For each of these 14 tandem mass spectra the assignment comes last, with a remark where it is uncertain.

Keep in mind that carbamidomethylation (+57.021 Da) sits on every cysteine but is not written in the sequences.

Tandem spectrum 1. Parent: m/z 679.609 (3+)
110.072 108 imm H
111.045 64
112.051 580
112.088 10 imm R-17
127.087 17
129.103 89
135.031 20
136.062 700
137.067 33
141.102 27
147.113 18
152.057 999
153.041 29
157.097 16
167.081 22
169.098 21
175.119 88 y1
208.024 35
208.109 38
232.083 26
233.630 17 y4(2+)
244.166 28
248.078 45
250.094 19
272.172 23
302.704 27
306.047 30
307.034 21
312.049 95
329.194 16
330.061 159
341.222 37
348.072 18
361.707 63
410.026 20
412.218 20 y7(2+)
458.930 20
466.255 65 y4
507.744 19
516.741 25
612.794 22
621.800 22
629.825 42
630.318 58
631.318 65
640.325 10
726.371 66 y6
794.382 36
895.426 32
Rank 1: STAMHNSGTCS[Phospho]PPYPGHR, 35%; alternatively S[Phospho]TAMHNSGTCSPPYPGHR, 15%
Too few site-determining ions to place the modification firmly.

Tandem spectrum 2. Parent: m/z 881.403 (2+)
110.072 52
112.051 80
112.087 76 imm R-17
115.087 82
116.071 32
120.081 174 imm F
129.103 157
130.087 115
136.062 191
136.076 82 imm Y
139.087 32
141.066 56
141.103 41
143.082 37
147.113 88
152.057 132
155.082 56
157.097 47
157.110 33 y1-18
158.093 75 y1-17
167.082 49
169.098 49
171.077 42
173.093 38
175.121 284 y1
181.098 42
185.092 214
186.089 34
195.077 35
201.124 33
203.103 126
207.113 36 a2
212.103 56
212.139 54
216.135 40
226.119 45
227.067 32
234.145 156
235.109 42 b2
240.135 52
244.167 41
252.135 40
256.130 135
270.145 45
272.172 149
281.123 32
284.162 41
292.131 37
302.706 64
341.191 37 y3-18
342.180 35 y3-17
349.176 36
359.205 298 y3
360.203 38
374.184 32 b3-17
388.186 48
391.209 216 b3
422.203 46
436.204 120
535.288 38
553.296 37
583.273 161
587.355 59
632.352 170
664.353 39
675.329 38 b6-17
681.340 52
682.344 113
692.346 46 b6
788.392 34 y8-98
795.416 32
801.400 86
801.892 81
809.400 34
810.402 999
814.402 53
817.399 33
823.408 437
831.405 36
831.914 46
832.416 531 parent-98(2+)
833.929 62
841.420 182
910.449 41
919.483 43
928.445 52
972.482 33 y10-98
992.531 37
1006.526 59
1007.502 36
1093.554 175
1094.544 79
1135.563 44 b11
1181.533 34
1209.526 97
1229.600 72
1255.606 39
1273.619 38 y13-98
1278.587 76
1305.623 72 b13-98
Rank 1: YARPGFPSSTATS[Phospho]PSR, 80%; alternatively YARPGFPSSTAT[Phospho]SPSR, 5%
Too few site-determining ions to place the modification firmly.
From protein: TORC1 growth control complex subunit Kog1 (NCU00621, Q7SI31)
Taxon: Neurospora crassa

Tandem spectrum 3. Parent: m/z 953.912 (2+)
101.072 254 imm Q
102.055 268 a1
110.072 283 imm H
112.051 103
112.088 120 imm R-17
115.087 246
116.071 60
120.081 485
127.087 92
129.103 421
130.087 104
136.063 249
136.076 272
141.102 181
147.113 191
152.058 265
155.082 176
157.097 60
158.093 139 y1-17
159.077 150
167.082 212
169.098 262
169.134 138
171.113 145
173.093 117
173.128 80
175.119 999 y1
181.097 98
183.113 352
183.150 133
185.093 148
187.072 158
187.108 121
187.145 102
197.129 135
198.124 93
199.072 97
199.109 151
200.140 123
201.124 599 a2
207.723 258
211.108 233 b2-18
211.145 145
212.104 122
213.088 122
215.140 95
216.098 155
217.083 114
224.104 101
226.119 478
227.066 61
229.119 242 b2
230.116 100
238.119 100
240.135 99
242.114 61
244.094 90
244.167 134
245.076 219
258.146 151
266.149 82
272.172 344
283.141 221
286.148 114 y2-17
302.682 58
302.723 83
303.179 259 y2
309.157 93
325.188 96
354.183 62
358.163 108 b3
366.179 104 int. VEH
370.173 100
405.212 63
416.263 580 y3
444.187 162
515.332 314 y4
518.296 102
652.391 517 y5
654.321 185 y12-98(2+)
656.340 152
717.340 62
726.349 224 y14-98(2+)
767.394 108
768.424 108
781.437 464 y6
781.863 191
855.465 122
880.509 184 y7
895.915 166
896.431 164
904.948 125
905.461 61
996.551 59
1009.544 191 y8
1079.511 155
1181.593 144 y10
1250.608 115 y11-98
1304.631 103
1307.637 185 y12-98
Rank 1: EVEGSGS[Phospho]GDEVEHVLQR, 98%
Calculated monoisotopic mass: 1905.8106 Da
Explained intensity: 38%
From protein: Frequency clock protein (frq, P19970)
Taxon: Neurospora crassa

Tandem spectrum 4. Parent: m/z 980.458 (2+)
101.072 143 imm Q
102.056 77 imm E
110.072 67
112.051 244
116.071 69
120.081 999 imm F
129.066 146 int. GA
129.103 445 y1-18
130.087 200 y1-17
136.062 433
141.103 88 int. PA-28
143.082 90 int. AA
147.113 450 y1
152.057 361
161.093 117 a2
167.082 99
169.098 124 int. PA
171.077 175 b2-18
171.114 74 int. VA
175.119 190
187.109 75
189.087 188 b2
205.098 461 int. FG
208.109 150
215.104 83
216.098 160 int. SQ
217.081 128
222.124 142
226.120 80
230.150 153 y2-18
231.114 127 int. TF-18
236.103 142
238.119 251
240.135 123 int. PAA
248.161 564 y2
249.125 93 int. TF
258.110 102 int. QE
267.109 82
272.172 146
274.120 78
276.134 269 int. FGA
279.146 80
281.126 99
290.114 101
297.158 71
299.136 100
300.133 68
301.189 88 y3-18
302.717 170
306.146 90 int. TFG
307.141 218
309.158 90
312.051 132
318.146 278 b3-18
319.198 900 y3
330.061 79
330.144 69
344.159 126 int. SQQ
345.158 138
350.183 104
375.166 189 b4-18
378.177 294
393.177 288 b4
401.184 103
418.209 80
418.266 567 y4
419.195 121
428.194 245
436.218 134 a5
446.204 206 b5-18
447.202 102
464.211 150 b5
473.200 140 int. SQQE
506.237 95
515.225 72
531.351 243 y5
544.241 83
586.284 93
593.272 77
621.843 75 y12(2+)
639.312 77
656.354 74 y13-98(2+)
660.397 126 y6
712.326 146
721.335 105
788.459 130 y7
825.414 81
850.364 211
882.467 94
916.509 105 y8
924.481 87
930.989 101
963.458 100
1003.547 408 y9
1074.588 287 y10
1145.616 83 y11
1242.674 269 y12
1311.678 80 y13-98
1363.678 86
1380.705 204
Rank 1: STFGASS[Phospho]PAASQQEIVATK, 95%; alternatively STFGAS[Phospho]SPAASQQEIVATK, 5%
Too few site-determining ions to place the modification firmly.
Calculated monoisotopic mass: 1958.8987 Da
Explained intensity: 60%
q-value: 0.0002
From protein: Uncharacterized protein (NCU06065, Q7S4Y5)
Taxon: Neurospora crassa

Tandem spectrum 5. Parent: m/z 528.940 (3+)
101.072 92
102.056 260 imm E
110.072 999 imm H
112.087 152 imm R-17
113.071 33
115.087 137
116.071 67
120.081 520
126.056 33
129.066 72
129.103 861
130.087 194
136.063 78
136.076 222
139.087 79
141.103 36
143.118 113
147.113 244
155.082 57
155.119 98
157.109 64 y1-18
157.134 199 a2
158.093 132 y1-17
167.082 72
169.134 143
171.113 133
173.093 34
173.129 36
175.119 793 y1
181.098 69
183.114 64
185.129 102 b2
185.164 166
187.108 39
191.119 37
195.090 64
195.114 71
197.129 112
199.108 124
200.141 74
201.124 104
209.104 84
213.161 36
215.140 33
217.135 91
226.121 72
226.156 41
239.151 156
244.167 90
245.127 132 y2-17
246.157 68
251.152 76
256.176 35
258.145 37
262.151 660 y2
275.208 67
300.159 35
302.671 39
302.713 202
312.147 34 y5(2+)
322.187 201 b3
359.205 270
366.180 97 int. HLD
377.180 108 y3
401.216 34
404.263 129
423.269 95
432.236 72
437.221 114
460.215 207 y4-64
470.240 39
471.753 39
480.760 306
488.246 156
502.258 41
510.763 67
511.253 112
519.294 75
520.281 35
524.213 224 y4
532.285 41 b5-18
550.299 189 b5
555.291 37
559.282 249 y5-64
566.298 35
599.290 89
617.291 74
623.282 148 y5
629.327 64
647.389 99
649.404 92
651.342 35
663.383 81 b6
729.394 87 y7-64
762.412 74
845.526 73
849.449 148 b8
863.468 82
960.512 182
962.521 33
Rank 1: LAHLDLEGLVM[Oxidation]DSR, 99%
Calculated monoisotopic mass: 1583.7977 Da
Explained intensity: 40%
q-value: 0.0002
From protein: Argininosuccinate synthase (arg-1, V5IPG7)
Taxon: Neurospora crassa

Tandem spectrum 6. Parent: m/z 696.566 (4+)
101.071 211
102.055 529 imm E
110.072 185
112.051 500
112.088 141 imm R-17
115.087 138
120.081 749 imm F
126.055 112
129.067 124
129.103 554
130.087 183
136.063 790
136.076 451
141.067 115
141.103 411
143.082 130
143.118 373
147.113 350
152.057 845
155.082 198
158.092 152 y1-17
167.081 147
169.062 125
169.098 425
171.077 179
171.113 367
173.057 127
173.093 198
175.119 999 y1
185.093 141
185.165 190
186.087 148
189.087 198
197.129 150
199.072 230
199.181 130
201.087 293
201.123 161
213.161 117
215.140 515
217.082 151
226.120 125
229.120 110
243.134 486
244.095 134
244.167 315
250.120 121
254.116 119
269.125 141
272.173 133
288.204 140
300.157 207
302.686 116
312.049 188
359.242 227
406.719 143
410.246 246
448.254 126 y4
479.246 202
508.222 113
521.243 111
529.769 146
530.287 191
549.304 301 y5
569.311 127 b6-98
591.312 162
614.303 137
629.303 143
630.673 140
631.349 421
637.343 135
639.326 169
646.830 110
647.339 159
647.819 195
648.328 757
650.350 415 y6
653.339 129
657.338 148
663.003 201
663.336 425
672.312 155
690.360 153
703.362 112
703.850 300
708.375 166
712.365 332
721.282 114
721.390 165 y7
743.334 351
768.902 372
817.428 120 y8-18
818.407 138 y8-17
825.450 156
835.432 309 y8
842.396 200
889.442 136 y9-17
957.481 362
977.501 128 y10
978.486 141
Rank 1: S[Phospho]GRASKPST[Phospho]PATGTFAEAANATTTTAR, 25%; alternatively SGRAS[Phospho]KPST[Phospho]PATGTFAEAANATTTTAR, 15%; alternatively S[Phospho]GRASKPS[Phospho]TPATGTFAEAANATTTTAR, 10%; alternatively SGRAS[Phospho]KPS[Phospho]TPATGTFAEAANATTTTAR, 5%
Too few site-determining ions to place the modification firmly.

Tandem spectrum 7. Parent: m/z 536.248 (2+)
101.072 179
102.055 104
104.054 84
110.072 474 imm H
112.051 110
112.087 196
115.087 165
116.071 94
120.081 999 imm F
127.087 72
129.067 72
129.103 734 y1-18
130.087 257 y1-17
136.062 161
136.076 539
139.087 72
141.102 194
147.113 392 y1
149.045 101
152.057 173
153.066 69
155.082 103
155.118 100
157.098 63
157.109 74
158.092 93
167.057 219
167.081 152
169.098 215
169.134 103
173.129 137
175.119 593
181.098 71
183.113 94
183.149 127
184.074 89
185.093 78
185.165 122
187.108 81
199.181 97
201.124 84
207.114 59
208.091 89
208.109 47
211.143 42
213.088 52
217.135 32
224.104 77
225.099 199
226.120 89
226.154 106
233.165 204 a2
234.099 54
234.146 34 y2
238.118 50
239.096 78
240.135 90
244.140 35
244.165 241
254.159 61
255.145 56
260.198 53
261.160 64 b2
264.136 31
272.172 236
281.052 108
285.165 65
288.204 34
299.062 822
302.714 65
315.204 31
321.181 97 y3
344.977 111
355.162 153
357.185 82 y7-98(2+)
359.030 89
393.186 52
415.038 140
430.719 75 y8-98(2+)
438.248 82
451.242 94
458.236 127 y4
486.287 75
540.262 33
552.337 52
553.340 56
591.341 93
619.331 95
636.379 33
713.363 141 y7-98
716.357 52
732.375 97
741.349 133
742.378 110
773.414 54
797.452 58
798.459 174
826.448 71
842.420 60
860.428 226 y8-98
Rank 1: IFSS[Phospho]VHSSK, 55%; alternatively IFS[Phospho]SVHSSK, 40%
Too few site-determining ions to place the modification firmly.
From protein: Adenosine deaminase domain-containing protein (NCU04048, Q7RZG8)
Taxon: Neurospora crassa

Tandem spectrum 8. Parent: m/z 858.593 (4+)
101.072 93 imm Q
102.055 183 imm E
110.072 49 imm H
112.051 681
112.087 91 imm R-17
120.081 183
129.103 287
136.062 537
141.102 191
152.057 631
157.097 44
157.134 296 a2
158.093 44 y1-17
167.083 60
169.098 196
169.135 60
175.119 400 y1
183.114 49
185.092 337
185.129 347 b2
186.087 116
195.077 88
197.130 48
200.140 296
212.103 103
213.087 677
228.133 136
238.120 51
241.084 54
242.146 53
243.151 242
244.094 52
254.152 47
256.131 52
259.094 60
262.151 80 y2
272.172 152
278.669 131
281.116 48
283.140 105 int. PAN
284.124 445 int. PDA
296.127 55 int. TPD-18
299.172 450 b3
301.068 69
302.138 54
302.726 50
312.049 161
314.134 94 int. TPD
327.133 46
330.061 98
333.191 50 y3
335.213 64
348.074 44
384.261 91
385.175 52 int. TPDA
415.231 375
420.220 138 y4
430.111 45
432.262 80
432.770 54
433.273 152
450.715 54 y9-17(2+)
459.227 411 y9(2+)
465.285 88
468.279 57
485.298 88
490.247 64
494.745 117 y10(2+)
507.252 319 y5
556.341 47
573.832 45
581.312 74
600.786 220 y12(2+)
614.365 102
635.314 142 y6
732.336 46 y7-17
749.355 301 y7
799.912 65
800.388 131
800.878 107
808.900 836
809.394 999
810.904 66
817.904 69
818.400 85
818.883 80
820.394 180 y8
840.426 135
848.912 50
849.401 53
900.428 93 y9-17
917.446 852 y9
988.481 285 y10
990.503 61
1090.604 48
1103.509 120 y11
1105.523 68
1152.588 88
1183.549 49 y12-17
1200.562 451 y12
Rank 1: IANLDDDDS[Phospho]VHS[Phospho]TENDQTTPDAPANQSSASR, 20%; alternatively IANLDDDDS[Phospho]VHSTENDQTT[Phospho]PDAPANQSSASR, 15%; alternatively IANLDDDDSVHS[Phospho]TENDQTT[Phospho]PDAPANQSSASR, 15%; alternatively IANLDDDDS[Phospho]VHST[Phospho]ENDQTTPDAPANQSSASR, 10%
Too few site-determining ions to place the modification firmly.

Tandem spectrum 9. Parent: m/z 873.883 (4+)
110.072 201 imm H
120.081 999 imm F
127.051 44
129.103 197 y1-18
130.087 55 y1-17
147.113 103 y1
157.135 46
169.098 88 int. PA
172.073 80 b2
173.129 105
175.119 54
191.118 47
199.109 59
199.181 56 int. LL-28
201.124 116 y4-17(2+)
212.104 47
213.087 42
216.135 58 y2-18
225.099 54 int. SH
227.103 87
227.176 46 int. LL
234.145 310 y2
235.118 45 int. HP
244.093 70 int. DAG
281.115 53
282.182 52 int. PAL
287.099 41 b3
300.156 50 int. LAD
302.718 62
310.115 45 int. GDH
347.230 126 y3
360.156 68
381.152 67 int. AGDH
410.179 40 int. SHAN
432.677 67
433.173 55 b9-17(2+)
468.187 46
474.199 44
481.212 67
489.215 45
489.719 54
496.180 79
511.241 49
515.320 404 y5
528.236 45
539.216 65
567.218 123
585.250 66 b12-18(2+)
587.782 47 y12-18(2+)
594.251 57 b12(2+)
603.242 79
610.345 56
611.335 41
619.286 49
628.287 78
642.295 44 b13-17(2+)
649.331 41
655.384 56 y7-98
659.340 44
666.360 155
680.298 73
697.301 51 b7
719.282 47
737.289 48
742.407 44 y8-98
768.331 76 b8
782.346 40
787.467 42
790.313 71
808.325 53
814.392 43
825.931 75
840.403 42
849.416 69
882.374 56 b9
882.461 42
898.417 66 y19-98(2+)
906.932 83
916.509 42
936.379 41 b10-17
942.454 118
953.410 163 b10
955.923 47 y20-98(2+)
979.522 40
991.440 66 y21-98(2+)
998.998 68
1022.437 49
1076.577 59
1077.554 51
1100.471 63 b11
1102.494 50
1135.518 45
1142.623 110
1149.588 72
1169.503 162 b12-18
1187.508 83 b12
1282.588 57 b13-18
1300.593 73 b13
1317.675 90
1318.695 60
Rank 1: GNDSVSHANAFSLLADAGDHPGS[Phospho]PPSASAS[Phospho]PALSK, 40%; alternatively GNDSVSHANAFSLLADAGDHPGSPPS[Phospho]ASAS[Phospho]PALSK, 35%; alternatively GNDSVSHANAFSLLADAGDHPGS[Phospho]PPSAS[Phospho]ASPALSK, 10%; alternatively GNDSVSHANAFSLLADAGDHPGSPPS[Phospho]AS[Phospho]ASPALSK, 5%
Too few site-determining ions to place the modification firmly.
From protein: MIF4G domain-containing protein (NCU07868, U9WGE0)
Taxon: Neurospora crassa

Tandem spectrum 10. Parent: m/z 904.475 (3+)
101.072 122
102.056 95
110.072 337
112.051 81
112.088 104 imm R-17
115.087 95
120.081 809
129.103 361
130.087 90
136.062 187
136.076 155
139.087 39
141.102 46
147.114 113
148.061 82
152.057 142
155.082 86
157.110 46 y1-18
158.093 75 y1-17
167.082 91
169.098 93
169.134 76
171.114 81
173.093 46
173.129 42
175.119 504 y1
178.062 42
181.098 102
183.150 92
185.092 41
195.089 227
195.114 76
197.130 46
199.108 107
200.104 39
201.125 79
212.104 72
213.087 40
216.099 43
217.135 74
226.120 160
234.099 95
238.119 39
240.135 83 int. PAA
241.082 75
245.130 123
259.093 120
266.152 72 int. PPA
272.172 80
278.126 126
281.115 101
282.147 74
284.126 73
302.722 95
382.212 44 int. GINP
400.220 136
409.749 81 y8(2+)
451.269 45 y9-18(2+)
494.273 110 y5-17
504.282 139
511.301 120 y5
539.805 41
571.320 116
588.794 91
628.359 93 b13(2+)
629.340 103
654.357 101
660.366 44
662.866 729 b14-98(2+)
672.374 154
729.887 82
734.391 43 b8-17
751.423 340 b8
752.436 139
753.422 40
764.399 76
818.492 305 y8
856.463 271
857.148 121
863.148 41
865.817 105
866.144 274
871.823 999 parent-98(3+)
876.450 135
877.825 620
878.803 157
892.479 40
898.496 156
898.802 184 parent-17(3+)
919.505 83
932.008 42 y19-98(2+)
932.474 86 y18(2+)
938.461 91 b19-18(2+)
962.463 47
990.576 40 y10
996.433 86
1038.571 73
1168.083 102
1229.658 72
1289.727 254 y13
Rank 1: RGPVGGINPPPGRS[Phospho]PTTATPPLPPAAR, 90%
Calculated monoisotopic mass: 2710.4068 Da
Explained intensity: 33%
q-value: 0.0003
From protein: EF hand domain-containing protein (NCU09469, Q7SC12)
Taxon: Neurospora crassa

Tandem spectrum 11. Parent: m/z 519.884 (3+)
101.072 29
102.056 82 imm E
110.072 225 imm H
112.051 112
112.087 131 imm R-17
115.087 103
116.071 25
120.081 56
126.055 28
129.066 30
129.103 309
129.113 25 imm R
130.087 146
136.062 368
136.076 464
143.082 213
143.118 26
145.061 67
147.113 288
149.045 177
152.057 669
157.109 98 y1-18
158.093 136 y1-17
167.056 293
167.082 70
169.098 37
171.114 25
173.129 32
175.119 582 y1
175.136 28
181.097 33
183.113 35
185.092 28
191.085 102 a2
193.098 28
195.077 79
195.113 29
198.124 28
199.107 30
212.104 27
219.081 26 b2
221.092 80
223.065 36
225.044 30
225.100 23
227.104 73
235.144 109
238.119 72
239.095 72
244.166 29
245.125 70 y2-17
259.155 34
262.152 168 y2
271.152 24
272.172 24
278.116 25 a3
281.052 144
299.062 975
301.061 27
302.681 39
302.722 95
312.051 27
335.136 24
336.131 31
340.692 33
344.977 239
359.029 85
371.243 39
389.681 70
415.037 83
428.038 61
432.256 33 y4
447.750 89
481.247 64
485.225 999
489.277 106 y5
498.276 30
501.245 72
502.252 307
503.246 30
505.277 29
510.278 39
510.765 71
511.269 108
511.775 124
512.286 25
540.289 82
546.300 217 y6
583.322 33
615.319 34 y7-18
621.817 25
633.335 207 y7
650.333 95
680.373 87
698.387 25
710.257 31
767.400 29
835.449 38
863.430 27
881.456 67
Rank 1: SMSEHSS[Phospho]VSGGGLSR, 45%; alternatively SMSEHS[Phospho]SVSGGGLSR, 40%; alternatively SMS[Phospho]EHSSVSGGGLSR, 10%
Too few site-determining ions to place the modification firmly.
From protein: Protein YOP1 (NCU05521, V5ILG0)
Taxon: Neurospora crassa

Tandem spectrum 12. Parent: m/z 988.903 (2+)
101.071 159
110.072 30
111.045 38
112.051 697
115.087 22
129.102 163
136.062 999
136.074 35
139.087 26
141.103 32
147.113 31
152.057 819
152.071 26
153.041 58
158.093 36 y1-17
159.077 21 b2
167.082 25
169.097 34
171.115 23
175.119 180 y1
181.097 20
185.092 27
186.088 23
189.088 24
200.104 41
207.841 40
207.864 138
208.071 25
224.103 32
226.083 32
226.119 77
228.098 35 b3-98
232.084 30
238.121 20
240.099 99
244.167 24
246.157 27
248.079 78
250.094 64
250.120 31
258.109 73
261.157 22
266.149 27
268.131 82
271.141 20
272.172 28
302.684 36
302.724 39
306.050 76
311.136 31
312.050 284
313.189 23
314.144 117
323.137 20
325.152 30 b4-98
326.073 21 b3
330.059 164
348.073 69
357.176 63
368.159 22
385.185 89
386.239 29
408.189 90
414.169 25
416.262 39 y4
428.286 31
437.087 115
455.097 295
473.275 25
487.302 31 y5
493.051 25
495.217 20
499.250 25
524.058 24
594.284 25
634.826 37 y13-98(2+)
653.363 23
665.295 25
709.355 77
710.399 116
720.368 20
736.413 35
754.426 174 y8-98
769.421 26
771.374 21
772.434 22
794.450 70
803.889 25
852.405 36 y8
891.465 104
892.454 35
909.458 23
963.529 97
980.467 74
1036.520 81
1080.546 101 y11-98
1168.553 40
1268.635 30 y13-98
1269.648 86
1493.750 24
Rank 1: TGS[Phospho]PTSTSPNDPTS[Phospho]AGAIR, 45%; alternatively TGS[Phospho]PTSTSPNDPT[Phospho]SAGAIR, 30%; alternatively TGS[Phospho]PTSTS[Phospho]PNDPTSAGAIR, 5%
Too few site-determining ions to place the modification firmly.

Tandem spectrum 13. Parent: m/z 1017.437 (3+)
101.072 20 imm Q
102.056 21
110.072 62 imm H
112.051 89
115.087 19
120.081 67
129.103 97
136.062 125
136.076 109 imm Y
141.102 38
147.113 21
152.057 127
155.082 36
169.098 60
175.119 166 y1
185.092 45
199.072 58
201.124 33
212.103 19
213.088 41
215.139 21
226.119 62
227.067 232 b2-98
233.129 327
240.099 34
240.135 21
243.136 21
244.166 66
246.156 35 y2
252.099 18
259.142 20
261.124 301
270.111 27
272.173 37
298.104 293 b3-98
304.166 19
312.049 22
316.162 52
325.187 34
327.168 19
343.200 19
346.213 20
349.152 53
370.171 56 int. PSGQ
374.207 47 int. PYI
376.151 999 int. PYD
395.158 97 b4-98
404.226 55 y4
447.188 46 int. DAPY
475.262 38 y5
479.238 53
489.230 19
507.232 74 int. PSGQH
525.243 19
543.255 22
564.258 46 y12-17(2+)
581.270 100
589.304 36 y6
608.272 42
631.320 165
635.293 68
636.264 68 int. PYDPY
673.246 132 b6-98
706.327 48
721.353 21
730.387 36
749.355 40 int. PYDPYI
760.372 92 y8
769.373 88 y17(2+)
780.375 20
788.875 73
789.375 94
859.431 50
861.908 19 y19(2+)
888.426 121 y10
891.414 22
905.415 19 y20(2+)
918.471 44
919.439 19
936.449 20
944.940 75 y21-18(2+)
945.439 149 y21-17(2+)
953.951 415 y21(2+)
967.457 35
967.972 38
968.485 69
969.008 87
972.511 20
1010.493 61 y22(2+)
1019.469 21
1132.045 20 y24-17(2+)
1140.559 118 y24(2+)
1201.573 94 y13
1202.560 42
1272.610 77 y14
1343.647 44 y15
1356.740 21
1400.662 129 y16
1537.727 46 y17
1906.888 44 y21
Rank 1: [Acetyl]-S[Phospho]DAPYDPYIPSGQHGAAGQQGAGNNAGTAR, 99%
Calculated monoisotopic mass: 3049.2952 Da
Explained intensity: 56%
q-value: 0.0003
From protein: Synaptobrevin (NCU00566, Q7SF83)
Taxon: Neurospora crassa

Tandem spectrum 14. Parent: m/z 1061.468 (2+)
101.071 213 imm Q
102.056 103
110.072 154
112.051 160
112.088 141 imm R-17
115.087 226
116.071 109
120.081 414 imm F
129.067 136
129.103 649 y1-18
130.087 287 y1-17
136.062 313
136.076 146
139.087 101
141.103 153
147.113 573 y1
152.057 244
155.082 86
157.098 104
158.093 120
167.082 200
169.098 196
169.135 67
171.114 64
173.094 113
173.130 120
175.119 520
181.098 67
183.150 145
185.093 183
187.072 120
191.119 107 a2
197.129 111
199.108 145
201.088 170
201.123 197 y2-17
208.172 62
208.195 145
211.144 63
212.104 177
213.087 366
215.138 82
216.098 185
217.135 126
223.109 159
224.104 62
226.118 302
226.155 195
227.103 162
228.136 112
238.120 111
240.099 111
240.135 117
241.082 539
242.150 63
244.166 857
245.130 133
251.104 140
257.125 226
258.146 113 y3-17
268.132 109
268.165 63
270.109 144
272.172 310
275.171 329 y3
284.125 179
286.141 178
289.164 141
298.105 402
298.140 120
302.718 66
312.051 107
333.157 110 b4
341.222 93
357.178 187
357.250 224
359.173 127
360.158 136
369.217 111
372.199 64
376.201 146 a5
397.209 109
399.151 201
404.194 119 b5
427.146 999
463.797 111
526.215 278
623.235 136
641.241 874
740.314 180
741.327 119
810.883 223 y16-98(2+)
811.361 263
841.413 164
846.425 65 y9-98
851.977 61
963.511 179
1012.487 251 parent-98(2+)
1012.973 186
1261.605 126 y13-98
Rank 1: AFGGAPFDGSDRS[Phospho]QTSSVGAK, 25%; alternatively AFGGAPFDGSDRSQTS[Phospho]SVGAK, 20%; alternatively AFGGAPFDGSDRSQT[Phospho]SSVGAK, 20%; alternatively AFGGAPFDGS[Phospho]DRSQTSSVGAK, 15%
Too few site-determining ions to place the modification firmly.

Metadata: This sample is of Neurospora crassa origin. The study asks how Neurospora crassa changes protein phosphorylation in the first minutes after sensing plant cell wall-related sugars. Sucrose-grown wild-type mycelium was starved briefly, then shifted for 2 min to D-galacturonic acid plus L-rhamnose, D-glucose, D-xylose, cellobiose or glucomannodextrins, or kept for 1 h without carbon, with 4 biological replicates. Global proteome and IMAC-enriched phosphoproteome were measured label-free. Protein digestion was performed with trypsin. Acquisition was done on Q Exactive.